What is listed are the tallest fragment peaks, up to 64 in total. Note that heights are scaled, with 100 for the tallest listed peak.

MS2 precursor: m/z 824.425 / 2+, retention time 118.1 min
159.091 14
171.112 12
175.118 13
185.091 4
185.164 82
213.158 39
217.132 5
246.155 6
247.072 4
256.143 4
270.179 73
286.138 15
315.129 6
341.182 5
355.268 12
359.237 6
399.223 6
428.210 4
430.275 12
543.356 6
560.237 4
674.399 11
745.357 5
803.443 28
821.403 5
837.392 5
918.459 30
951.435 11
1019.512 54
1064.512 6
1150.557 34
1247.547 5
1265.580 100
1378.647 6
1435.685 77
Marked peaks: y1 +R (175.118), y2 +A (246.155), y3 +I (359.237), y7 (803.443), y8 +D (918.459), y9 +T (1019.512), y10 +M (1150.557), y11 +D (1265.580), y13 +GL (1435.685), b2 +VI (213.158), b3 +G (270.179), a2 (185.164), internal IG (171.112), internal DM (247.072), internal GLD (286.138), internal IGLD (399.223)
Best candidate: VIGLDMTDAMLEIAR
Certainty: high
Modified residues: none | Theoretical neutral mass: 1646.8372 Da | Matched intensity: 82% | Source protein: Arsenite methyltransferase (NSPZN2_100363, A0ABM8R3K9) | Residues: 89-103 | Observed mass: 1646.835 Da

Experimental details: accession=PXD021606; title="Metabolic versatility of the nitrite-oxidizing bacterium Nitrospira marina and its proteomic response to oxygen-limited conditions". Sample source (organism): Nitrospira marina Nb-295. The digestion used trypsin. Note that the instrument was Q Exactive.